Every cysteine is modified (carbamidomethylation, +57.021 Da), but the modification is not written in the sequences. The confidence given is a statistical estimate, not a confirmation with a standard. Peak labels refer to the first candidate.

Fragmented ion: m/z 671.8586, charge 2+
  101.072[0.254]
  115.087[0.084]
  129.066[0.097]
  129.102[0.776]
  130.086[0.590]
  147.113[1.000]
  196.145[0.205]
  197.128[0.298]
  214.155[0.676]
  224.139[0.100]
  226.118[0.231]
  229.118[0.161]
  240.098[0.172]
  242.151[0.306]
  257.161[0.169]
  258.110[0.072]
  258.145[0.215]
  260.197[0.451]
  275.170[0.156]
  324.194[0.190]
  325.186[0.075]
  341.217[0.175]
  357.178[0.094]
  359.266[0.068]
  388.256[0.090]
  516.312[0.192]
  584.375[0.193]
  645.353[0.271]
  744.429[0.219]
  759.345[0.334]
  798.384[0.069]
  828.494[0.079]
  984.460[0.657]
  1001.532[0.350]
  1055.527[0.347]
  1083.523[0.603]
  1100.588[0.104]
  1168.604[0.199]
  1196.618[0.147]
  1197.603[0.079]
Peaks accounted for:
y1 147.113
y1-H2O 129.102
a2 214.155
y1-NH3 130.086
y8 1001.532
b2 242.151
y5 645.353
a1 101.072
y6 744.429
y2-NH3 258.145
y4 516.312
b3-NH3 324.194
b3 341.217
internal-EQ-H2O 240.098
y2-H2O 257.161
internal-VE 229.118
y2 275.170
y9 1100.588
b2-H2O 224.139
internal-VEQ 357.178
y3 388.256
internal-EQ 258.110
Top hit: QLVEQVEQIQK isolated at M+1 90%
Modifications: none; Molecular formula: C58H100N16O20; Theoretical neutral mass: 1340.7300 Da; Protein match: Transmembrane emp24 domain-containing protein 9 (TMED9, Q9BVK6); Residues: 170-180; Observed mass: 1341.703 Da (M+1 peak)

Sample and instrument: Taxonomy: Homo sapiens. Sample conditions: material: cell line; strain: OVSAHO. Protease for the digest: trypsin. The peptide ions were fragmented by HCD.